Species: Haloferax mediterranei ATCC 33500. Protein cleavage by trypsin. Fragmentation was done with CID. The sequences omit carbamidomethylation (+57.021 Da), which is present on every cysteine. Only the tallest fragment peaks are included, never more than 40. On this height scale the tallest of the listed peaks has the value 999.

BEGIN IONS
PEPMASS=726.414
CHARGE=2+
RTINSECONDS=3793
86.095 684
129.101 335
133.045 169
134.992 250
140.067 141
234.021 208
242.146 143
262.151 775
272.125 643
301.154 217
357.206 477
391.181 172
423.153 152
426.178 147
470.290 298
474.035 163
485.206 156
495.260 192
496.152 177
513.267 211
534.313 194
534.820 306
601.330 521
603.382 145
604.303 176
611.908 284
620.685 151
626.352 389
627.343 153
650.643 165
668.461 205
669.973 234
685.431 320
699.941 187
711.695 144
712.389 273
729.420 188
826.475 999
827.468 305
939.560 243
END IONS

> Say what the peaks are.
86.095: immonium L/I
129.101: a2
262.151: y2
272.125: b3
470.290: y8++
495.260: b5-H2O
513.267: b5
534.313: y9++
601.330: y5
626.352: b6
712.389: y6-NH3
729.420: y6
826.475: y7
939.560: y8

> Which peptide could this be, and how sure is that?
1. GVDLQLPKPIESR - almost certain

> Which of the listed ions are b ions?
b3, b5 and b6.

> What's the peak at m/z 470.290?
Identity of m/z 470.290: y8++ - the last 8 residues (LPKPIESR), charge 2+.

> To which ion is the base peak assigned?
The peak at m/z 826.475 is y7: the last 7 residues (PKPIESR), charge 1+.

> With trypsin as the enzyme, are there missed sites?
Missed sites: 0.